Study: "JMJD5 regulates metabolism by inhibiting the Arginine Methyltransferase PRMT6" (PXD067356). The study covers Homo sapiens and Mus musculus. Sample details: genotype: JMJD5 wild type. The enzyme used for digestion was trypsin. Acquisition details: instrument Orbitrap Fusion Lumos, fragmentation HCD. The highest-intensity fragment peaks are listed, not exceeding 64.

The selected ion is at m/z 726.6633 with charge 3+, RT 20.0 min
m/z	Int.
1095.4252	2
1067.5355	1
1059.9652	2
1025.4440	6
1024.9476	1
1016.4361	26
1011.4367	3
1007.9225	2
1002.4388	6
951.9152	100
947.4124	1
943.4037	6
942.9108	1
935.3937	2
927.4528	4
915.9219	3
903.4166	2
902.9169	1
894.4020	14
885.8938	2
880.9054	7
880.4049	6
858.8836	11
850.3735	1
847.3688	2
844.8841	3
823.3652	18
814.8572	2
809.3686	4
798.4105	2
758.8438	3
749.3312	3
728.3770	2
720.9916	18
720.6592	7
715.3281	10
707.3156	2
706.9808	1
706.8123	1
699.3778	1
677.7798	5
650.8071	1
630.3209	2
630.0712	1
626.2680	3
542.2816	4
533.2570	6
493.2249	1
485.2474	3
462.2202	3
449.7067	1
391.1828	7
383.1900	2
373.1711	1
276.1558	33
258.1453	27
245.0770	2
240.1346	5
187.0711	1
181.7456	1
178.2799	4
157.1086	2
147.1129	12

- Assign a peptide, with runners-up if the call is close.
  RQAEIEAERC(cam)GESEAADEK (prob. 99%)

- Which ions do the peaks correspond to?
  147.1129 y1, 276.1558 y2, 391.1828 y3, 462.2202 y4, 533.2570 y5, 749.3312 y7, 935.3937 y9, 1095.4252 y10, 626.2680 y11++, 847.3688 y15++, 947.4124 y17++, 1011.4367 y18++, 485.2474 b4, 798.4105 b7, 927.4528 b8, 542.2816 b9++, 650.8071 b11++, 715.3281 b12++, 758.8438 b13++, 823.3652 b14++, 858.8836 b15++, 894.4020 b16++, 951.9152 b17++, 1016.4361 b18++, 258.1453 y2-H2O, 373.1711 y3-H2O, 1002.4388 y18-H2O++, 706.8123 b12-NH3++, 814.8572 b14-NH3++, 850.3735 b15-NH3++, 885.8938 b16-NH3++, 942.9108 b17-H2O++, 943.4037 b17-NH3++, 1007.9225 b18-NH3++, 720.6592 prec-H2O+++, 720.9916 prec-NH3+++, 187.0711 internal GE, 245.0770 internal DE, 707.3156 b12-NH3++ iso1

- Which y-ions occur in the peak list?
  y1, y2, y3, y4, y5, y7, y9, y10, y11, y15, y17 and y18.

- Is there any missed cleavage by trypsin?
  2 in total, after R1 and R9.